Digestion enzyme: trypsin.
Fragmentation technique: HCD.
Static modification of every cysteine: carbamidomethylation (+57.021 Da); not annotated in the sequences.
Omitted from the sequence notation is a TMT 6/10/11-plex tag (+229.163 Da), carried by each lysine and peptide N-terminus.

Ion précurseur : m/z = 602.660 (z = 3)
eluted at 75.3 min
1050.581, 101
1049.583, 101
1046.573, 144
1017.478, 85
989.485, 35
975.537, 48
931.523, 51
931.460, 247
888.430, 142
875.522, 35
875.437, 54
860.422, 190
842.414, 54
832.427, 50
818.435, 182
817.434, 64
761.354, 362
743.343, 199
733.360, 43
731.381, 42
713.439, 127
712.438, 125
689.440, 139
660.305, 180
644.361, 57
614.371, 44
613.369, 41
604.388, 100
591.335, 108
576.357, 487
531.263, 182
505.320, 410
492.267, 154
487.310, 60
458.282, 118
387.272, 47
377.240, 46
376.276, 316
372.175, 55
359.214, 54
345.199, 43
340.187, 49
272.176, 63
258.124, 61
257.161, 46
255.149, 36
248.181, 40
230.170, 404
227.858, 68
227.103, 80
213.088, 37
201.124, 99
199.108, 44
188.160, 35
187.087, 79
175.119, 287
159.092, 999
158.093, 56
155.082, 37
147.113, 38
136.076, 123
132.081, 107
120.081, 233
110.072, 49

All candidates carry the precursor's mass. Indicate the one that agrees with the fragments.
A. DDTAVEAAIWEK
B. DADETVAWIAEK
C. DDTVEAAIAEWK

Pick B, DADETVAWIAEK. For the b and y ions, the match counts are 7 for A, 11 for B and 6 for C.

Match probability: 99%
Fragment ions:
159.092 W immonium
201.124 internal TV
230.170 cleaved tag
258.124 internal AW
345.199 b1
376.276 y1
487.310 y2-18
505.320 y2
531.263 b3
576.357 y3
660.305 b4
689.440 y4
733.360 a5
743.343 b5-18
761.354 b5
832.427 a6
842.414 b6-18
860.422 b6
875.522 y5
931.460 b7